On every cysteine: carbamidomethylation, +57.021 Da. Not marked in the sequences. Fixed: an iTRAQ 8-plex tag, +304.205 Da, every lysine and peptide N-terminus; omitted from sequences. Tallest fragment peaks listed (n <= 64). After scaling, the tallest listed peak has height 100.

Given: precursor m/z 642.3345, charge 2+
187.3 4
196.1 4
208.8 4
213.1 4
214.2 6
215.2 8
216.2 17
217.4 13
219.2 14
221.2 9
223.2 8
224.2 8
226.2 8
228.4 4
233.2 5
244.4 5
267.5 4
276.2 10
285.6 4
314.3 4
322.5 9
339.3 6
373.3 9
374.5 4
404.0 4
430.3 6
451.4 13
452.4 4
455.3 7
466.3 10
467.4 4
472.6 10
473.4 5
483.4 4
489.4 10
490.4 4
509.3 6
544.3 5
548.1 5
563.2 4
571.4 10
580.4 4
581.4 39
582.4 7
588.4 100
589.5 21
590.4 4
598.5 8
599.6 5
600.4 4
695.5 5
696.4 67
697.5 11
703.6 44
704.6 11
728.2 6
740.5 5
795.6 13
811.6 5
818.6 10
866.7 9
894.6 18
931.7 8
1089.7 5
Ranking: {"FEDTGGPTR": 0.90}
PTMs: only the fixed ones
Chemical formula: C48[13C]7H86N15[15N]O19
Precursor mass error: +6.5 ppm
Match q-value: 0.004
Marked peaks:
276.2 → y_2
373.3 → y_3
430.3 → y_4
571.4 → y_6-NH3
581.4 → b_2
582.4 → b_2 isotope
588.4 → y_6
589.5 → y_6 isotope
696.4 → b_3
697.5 → b_3 isotope
703.6 → y_7
704.6 → y_7 isotope

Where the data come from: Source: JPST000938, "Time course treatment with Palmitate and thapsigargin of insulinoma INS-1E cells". The sample was sourced from Rattus rattus. Conditions of this sample: material: INS-1E insulinoma cells; strain: INS-1E. Cleavage enzyme: trypsin. Data were collected with CID fragmentation on LTQ Orbitrap Velos. Fragments were measured at unit resolution, so match them within 0.5 m/z.